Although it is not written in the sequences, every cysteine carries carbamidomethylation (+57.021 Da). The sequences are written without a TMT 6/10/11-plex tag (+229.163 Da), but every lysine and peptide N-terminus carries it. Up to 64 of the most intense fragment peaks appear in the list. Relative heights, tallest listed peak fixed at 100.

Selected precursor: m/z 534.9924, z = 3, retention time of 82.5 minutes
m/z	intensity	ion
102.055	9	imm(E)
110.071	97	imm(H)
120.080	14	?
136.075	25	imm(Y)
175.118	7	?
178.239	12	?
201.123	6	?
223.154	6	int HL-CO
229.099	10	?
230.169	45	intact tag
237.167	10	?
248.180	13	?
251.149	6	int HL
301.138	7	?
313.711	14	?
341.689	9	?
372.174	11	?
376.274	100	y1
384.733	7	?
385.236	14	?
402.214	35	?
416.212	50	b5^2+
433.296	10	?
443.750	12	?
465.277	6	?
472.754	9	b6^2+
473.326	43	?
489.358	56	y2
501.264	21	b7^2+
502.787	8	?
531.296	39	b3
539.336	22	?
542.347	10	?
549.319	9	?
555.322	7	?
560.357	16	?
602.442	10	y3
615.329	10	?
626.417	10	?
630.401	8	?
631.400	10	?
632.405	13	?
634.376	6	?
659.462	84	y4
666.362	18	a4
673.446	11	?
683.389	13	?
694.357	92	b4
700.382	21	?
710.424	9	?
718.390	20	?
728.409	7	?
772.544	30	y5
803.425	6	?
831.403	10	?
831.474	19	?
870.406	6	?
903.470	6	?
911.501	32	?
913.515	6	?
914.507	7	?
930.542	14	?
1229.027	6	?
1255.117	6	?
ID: ATEYHLGLLK - very high, 99%
Mods: only the fixed ones
Molecular formula: C69[13C]8H125N15[15N]2O19
Calculated mass: 1601.9547 Da
Bonds covered: 7 of 9
Protein match: OBG-type G domain-containing protein (DRG2, A0ABI8A7S1)
Protein positions: 22-31
Order not fixed by the main ion series: A1-E3
Probable second peptide in the scan: VTNSSIVISPK (3+, m/z 535.00): 473.326 y2, 560.357 y3, 673.446 y4, 718.390 b5, 831.474 b6, 930.542 b7

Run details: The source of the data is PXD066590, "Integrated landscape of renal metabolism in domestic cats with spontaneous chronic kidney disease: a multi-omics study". Sample organism: Felis catus. Conditions of this sample: material: kidney cortex. Protein cleavage by trypsin. MS instrument: Orbitrap Fusion Lumos.